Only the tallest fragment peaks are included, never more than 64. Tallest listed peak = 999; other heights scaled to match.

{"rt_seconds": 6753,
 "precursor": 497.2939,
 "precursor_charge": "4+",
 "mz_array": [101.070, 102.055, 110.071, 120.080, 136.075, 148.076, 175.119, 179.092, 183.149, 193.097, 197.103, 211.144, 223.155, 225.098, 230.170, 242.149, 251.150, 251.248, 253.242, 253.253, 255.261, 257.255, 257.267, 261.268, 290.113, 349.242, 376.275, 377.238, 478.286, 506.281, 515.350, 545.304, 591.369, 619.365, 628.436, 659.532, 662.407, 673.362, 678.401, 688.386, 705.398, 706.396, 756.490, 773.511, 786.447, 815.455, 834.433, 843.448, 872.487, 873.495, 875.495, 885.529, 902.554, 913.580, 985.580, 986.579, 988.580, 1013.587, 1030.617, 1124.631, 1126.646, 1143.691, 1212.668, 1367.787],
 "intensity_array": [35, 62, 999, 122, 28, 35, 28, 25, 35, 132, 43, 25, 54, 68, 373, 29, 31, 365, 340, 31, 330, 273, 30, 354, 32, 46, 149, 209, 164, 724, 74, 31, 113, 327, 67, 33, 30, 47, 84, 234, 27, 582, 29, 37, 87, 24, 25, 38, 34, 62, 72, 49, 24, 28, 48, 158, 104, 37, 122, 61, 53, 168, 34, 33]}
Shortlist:
#1 (+229.16)-FEISHLQEQLRK(+229.16), high
PTMs: a TMT 6/10/11-plex tag on the N-terminus and a TMT 6/10/11-plex tag on K12
Formula: C84[13C]8H150N22[15N]2O24
Intensity explained: 63%
Bond coverage: 9 of 11
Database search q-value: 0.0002
Interpreted peaks: y1 +K(+229.16) at 376.275, y4 +QLR at 773.511, y5 +E at 902.554, y6 +Q at 1030.617, y7 +L at 1143.691, y9 +SH at 1367.787, b1 +(+229.16)-F at 377.238, b2 +E at 506.281, b3 +I at 619.365, b4 +S at 706.396, b5 +H at 843.448, y2-NH3 at 515.350, y3-NH3 at 628.436, y4-NH3 at 756.490, y5-NH3 at 885.529, y6-NH3 at 1013.587, b4-H2O at 688.386, a1 at 349.242, a2 at 478.286, a3 at 591.369, a4 at 678.401, a5 at 815.455, internal SH-CO at 197.103, internal HL-CO at 223.155, internal SH at 225.098, internal LQ at 242.149, internal HL at 251.150, Imm-Q at 101.070, Imm-E at 102.055, Imm-H at 110.071, Imm-F at 120.080, cleaved tag at 230.170

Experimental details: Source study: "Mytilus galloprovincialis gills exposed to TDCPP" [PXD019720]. Sampled organism(s): Mytilus galloprovincialis. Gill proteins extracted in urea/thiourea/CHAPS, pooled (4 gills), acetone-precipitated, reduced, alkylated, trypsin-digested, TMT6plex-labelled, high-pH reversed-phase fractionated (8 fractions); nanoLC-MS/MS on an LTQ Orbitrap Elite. Conditions of this sample: run type: fraction series; material: gills; mixed conditions: control, solvent control (acetone) and TDCPP 10 µg/L at 7 and 28 days; extract: high pH reversed-phase peptide fraction; fraction: fraction 7. Protease: trypsin. Source instrument: LTQ Orbitrap Elite.